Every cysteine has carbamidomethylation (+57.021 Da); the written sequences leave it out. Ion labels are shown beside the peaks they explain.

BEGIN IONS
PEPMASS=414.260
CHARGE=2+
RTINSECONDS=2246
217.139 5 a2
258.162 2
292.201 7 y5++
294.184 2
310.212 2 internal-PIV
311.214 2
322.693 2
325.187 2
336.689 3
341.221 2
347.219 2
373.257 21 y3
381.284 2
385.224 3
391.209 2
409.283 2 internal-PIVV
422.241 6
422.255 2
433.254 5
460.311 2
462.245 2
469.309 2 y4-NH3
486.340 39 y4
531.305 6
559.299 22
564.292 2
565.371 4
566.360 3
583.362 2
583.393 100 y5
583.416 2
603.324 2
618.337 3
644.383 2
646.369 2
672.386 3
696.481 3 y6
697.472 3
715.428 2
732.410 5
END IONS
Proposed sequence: MLPIVVR
How sure: near certain
Modifications: none | Molecular formula: C38H70N10O8S | Cleavages seen: 4 of 6 | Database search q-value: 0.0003 | Neutral mass: 826.505 Da | Stretches of unproven order: V5-R7

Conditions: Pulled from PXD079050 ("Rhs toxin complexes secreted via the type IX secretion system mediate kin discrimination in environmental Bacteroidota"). This sample is of Chryseobacterium nematophagum origin. Conditions of this sample: material: culture supernatant (secreted proteins); genotype: wild type; time: overnight culture; extract: TCA precipitation. The proteins were cleaved with trypsin. Instrument used: timsTOF HT.